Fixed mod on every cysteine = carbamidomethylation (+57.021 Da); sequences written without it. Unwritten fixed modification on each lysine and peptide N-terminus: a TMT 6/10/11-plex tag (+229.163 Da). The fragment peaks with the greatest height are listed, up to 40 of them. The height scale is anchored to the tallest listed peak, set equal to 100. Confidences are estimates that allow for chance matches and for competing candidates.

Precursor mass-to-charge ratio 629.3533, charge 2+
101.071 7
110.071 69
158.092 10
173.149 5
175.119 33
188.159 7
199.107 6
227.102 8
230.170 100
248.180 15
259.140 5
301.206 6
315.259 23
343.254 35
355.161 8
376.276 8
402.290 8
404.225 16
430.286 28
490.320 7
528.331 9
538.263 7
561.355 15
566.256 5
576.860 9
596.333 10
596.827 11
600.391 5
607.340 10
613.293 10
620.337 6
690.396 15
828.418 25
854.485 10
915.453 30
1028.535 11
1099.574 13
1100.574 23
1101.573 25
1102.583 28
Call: LSPTPEQTR
Confidence: 0.98
Close rivals: none found
Modified residues: only the fixed ones; Molecular formula: C51[13C]4H93N14[15N]O18; Calculated mass: 1256.6928 Da; Intensity explained: 51%; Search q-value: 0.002; Protein match: Alpha-2-antiplasmin (SERPINF2, P28800)
Ion assignments:
175.119	y1
404.225	y3
828.418	y7
915.453	y8
343.254	b1
430.286	b2
854.485	b6
158.092	y1-NH3
259.140	y2-NH3
613.293	y5-NH3
315.259	a1
402.290	a2
355.161	internal PEQ
101.071	imm. Q
230.170	whole tag

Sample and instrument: The sample was obtained from Bos taurus. Protease for the digest: trypsin. Note that the instrument was Q Exactive.